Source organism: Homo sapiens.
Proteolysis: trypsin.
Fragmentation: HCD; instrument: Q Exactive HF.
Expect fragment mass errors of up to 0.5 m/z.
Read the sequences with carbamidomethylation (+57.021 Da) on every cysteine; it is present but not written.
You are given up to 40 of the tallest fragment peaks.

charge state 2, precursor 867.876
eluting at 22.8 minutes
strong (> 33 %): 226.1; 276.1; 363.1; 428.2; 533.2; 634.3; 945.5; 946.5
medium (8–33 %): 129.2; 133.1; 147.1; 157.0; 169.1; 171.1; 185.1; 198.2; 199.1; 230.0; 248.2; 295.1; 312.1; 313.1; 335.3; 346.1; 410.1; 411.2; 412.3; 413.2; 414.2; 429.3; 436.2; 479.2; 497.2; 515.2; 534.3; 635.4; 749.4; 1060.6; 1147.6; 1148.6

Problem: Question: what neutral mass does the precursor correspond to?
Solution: By the relation M = (m/z − 1.00728) × 2, M is 1733.737 Da.

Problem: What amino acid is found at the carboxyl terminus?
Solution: Lysine, i.e. K.

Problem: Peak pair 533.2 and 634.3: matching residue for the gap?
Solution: Peak-to-peak difference 101.1; matches threonine (T), residue mass 101.0.

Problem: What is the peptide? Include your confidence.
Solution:
#1 CDSPQSDPVDTPTSTK, probability 99%

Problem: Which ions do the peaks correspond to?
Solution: y1-H2O at 129.2 | a1 at 133.1 | y1 at 147.1 | y2 at 248.2 | b2 at 276.1 | y3 at 335.3 | b3-NH3 at 346.1 | b3 at 363.1 | y4 at 436.2 | y5-H2O at 515.2 | y5 at 533.2 | y5 iso1 at 534.3 | y6 at 634.3 | y6 iso1 at 635.4 | y7 at 749.4 | y9 at 945.5 | y9 iso1 at 946.5 | y10 at 1060.6 | y11 at 1147.6 | y11 iso1 at 1148.6

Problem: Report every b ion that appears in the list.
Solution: b2 and b3.

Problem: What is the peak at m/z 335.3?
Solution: For m/z 335.3, the assignment is y3: the last 3 residues (STK), charge 1+.

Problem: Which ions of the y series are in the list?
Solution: y1, y2, y3, y4, y5, y6, y7, y9, y10 and y11.